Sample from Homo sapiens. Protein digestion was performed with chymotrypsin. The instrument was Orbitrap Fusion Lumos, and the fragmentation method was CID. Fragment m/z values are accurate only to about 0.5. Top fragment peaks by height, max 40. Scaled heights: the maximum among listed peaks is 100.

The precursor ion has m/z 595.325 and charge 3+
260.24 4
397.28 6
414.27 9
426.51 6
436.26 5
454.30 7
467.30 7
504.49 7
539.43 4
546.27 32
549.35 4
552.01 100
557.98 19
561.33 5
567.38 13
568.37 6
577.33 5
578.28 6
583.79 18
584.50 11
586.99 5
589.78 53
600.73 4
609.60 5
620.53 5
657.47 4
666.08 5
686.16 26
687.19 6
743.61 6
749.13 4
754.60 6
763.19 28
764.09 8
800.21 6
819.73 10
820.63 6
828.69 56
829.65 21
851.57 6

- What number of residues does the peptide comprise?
  Residues: 16.

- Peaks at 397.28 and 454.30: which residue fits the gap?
  Gap: 57.02 | Match: glycine (G) | Residue mass: 57.02

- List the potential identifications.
  KGIDFKEDGNILGHKL
ID confidence: 99%

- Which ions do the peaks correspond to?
  y(15)++ 828.69
b(14)++ 763.19
y(12)++ 686.16
y(5) 567.38
b(4) 414.27
b(8)++ 467.30
y(4) 454.30
y(8)++ 426.51
y(5) M+1 568.37
y(8) 851.57
y(3) 397.28
y(13)++ 743.61
b(5) 561.33
b(12)++ 666.08
y(4)-H2O 436.26
y(5)-H2O 549.35
y(2) 260.24

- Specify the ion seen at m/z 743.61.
  You are looking at y(13)++ at m/z 743.61, which corresponds to the last 13 residues (DFKEDGNILGHKL), charge 2+.

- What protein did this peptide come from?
  Green fluorescent protein (GFP, P42212, Aequorea victoria), residues 126 to 141.

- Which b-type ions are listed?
  b4, b5, b8, b12 and b14.